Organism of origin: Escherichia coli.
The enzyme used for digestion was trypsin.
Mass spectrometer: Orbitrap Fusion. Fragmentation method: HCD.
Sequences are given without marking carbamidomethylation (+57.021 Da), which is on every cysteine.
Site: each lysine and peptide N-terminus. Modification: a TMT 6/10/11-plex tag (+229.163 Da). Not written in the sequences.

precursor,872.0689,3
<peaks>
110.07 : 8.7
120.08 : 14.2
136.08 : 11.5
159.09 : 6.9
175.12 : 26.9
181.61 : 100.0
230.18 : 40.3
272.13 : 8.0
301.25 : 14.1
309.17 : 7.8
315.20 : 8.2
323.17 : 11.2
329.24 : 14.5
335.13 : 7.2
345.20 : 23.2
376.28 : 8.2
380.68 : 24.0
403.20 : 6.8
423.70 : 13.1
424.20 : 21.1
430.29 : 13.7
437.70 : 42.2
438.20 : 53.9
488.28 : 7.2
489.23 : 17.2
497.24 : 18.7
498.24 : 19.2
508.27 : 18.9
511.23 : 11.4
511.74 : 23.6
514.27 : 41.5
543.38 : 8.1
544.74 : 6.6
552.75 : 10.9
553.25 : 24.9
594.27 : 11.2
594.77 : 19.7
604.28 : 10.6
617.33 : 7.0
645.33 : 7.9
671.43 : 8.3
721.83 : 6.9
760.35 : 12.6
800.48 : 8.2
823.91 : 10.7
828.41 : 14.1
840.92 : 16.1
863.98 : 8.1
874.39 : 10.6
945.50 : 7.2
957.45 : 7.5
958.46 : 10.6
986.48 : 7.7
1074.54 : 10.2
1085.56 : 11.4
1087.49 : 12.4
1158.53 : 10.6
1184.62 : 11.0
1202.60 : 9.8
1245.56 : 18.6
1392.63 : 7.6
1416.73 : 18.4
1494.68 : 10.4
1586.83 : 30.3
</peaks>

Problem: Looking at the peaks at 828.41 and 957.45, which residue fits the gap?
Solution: It works out to 129.04, which fits glutamate (E) (residue mass 129.04).

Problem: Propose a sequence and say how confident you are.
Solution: DYHDNFTTFSAEEWQPQNR
Confidence: 99%

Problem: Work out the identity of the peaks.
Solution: imm. H at 110.07 | imm. F at 120.08 | imm. Y at 136.08 | imm. W at 159.09 | y1 at 175.12 | y2-NH3 at 272.13 | b3^2 at 323.17 | b1 at 345.20 | b4^2 at 380.68 | b5^2 at 437.70 | y4-NH3 at 497.24 | b2 at 508.27 | b6^2 at 511.23 | y4 at 514.27 | b7-H2O^2 at 552.75 | b7-NH3^2 at 553.25 | a3 at 617.33 | b3 at 645.33 | b4 at 760.35 | y6 at 828.41 | b5 at 874.39 | y7 at 957.45